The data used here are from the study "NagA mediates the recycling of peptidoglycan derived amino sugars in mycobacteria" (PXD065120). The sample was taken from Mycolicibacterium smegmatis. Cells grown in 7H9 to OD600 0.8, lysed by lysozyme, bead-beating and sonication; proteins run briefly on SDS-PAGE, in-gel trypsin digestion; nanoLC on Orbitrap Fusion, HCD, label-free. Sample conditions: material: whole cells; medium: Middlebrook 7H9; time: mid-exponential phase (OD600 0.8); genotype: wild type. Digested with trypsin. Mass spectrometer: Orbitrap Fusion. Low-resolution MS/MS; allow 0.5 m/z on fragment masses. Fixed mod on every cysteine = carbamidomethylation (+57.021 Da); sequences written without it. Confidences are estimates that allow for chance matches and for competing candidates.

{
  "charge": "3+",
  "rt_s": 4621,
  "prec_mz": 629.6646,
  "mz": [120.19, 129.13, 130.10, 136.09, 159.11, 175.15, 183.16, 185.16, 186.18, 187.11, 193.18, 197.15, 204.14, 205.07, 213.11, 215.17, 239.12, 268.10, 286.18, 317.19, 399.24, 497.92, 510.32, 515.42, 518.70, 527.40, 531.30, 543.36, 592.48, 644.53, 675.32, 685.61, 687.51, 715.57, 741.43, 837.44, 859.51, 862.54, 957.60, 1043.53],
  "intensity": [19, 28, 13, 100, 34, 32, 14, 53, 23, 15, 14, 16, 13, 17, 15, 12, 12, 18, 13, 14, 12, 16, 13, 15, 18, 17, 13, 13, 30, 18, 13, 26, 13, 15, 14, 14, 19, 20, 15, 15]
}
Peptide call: YGMNITHILLNNGELGK
How sure: 0.90
PTMs: none; Elemental formula: C83H135N23O25S; Calculated mass: 1885.9720 Da
Peaks accounted for: y2 = 204.14, y3 = 317.19, y3++ = 159.11, y9 = 957.60, b9 = 1043.53, y1-H2O = 129.13, a2 = 193.18, imm Y = 136.09